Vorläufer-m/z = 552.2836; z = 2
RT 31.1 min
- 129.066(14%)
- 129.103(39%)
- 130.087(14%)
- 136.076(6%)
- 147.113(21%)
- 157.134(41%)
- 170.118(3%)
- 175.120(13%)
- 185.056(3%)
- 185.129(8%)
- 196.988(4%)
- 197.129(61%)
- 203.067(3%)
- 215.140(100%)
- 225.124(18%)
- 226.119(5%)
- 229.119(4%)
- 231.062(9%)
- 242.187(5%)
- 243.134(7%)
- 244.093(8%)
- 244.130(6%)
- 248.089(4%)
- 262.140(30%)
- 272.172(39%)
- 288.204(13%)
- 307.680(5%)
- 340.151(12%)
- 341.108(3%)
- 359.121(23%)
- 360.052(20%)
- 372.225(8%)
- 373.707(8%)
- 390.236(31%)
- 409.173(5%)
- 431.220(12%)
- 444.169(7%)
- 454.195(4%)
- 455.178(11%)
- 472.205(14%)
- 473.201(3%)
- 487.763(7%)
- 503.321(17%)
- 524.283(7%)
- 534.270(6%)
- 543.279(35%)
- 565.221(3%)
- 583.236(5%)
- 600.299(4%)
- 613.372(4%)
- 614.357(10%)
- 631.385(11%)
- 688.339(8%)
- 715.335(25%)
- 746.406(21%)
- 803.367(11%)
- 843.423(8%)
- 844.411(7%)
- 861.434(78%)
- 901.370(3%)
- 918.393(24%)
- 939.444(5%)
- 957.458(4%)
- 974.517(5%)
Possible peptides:
  EIDDQIKDK | near certain, 99%
Molecular formula: C46H78N12O19
Monoisotopic mass: 1102.5506 Da
Precursor mass error: +1.8 ppm
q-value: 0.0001
Precursor neutral mass: 1102.553 Da
Annotation:
129.10: y1-H2O
130.09: y1-NH3
147.11: y1
203.07: internal-DD-CO
215.14: a2
225.12: b2-H2O
229.12: internal-ID
231.06: internal-DD
242.19: internal-IK
243.13: b2
244.09: internal-DQ
244.13: y2-H2O
262.14: y2
307.68: y5-NH3++
340.15: b3-H2O
359.12: internal-DDQ
372.23: y3-H2O
373.71: y6++
390.24: y3
431.22: y7++
455.18: b4-H2O
472.21: internal-IDDQ
487.76: y8++
503.32: y4
543.28: prec-H2O++
583.24: b5-H2O
613.37: y5-H2O
614.36: y5-NH3
631.39: y5
746.41: y6
843.42: y7-H2O
844.41: y7-NH3
861.43: y7
939.44: b8-H2O
957.46: b8
974.52: y8

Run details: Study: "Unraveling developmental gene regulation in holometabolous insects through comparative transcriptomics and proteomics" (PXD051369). The material is from Bombyx mori. Conditions of this sample: material: whole animal; time: pupa, day 3 post-pupation; stage: pupa. The protease here was trypsin. Setup: Orbitrap Exploris 480, HCD.